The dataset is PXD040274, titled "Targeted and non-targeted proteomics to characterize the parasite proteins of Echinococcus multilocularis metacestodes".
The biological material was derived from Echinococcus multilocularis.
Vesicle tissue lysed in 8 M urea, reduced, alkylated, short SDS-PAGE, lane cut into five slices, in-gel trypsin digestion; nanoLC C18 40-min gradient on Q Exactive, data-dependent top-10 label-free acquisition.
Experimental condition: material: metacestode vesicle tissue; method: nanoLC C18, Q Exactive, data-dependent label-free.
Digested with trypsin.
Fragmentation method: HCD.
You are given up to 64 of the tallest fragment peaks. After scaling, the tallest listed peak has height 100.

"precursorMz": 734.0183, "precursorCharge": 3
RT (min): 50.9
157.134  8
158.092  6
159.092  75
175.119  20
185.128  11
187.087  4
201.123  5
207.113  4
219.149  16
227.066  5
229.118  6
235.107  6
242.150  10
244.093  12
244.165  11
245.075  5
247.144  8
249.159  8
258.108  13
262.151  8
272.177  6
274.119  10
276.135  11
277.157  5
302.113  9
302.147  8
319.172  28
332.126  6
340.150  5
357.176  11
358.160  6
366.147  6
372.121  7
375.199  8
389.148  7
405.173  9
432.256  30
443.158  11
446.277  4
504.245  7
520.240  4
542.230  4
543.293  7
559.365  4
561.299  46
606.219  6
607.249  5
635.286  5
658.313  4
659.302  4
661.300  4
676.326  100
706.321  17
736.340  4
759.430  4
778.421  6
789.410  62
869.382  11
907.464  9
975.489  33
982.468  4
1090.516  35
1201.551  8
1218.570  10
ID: VFQEMAYLQDWIDEIGSR
Confidence: 99%
Mods: none | Calculated mass: 2199.0307 Da | Explained intensity: 87% | Backbone bonds with an ion: 16 of 17 | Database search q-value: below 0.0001 | Protein: Spectrin beta chain (EmuJ_000849000, A0A068YF82) | Location: 519-536 | Taxon: Echinococcus multilocularis | Observed mass: 2199.033 Da | Order not fixed by the main ion series: V1-F2
Fragment matches:
* 158.09 = y1-NH3
* 159.09 = W immonium
* 175.12 = y1
* 201.12 = internal-ID-CO
* 207.11 = internal-AY-CO
* 219.15 = a2
* 227.07 = internal-DE-H2O
* 229.12 = internal-ID
* 235.11 = internal-AY
* 242.15 = internal-LQ
* 244.09 = internal-QD
* 245.08 = internal-DE
* 247.14 = b2
* 249.16 = internal-YL-CO
* 258.11 = internal-QE
* 262.15 = y2
* 274.12 = internal-DW-CO
* 276.14 = internal-FQ
* 277.16 = internal-YL
* 302.11 = internal-DW
* 302.15 = y3-NH3
* 319.17 = y3
* 332.13 = internal-EMA
* 340.15 = internal-IDE-H2O
* 357.18 = internal-LQD
* 358.16 = internal-IDE
* 366.15 = internal-MAY
* 375.20 = b3
* 389.15 = internal-QEM
* 405.17 = internal-FQE
* 432.26 = y4
* 504.25 = b4
* 520.24 = internal-YLQD
* 543.29 = y5-H2O
* 561.30 = y5
* 635.29 = b5
* 658.31 = y6-H2O
* 659.30 = y6-NH3
* 676.33 = y6
* 706.32 = b6
* 789.41 = y7
* 869.38 = b7
* 975.49 = y8
* 982.47 = b8
* 1090.52 = y9
* 1201.55 = y10-NH3
* 1218.57 = y10